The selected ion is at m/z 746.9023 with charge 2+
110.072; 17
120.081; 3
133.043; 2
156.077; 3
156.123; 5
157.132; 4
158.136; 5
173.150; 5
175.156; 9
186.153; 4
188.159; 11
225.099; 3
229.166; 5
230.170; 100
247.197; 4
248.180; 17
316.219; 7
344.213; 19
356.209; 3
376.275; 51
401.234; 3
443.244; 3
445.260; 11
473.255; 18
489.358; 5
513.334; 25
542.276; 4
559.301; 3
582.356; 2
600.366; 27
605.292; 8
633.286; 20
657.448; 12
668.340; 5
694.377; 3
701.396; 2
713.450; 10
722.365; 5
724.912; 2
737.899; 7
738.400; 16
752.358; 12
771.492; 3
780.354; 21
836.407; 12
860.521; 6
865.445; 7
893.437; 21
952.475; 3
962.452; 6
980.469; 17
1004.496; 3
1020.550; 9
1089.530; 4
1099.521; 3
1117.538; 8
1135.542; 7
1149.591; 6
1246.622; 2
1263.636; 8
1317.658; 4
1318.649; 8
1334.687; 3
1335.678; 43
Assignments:
y1: 376.28
y2: 513.33
y3: 600.37
y4: 713.45
y5: 860.52
y6: 1020.55
y7: 1149.59
b1: 344.21
b2: 473.26
b3: 633.29
b4: 780.35
b5: 893.44
b6: 980.47
b7: 1117.54
y3-H2O: 582.36
b6-H2O: 962.45
b7-H2O: 1099.52
a1: 316.22
a2: 445.26
a3: 605.29
a4: 752.36
a5: 865.45
a6: 952.48
a7: 1089.53
precursor-H2O++: 737.90
internal SH: 225.10
immonium H: 110.07
immonium F: 120.08
immonium C(cam): 133.04
cleaved tag: 230.17
Candidates, best first: {"[+229.1629]-NEC[+57.0215]FLSHK[+229.1629]": "99%"}
PTMs: a TMT 6/10/11-plex tag on the N-terminus, carbamidomethylation on C3 and a TMT 6/10/11-plex tag on K8
Elemental formula: C60[13C]8H107N15[15N]2O18S
Monoisotopic mass: 1491.7910 Da
Error: -0.6 ppm
Intensity explained: 66%
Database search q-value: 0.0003
From protein: Albumin (ALB, P02769)
Species: Bos taurus
Neutral mass: 1491.790 Da
Stretches of unproven order: none

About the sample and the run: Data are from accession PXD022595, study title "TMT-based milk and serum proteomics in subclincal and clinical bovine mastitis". The sample was taken from Bos taurus. Naturally occurring bovine mastitis was studied by quantifying milk and serum proteome changes in healthy cows, cows with subclinical mastitis and cows with clinical mastitis. Samples from individual cows were TMT sixplex labelled together with a pooled internal standard and analysed by shotgun LC-MS/MS; these runs are the serum sets. The sample: material: serum. The proteins had been digested by trypsin. Acquired on Q Exactive.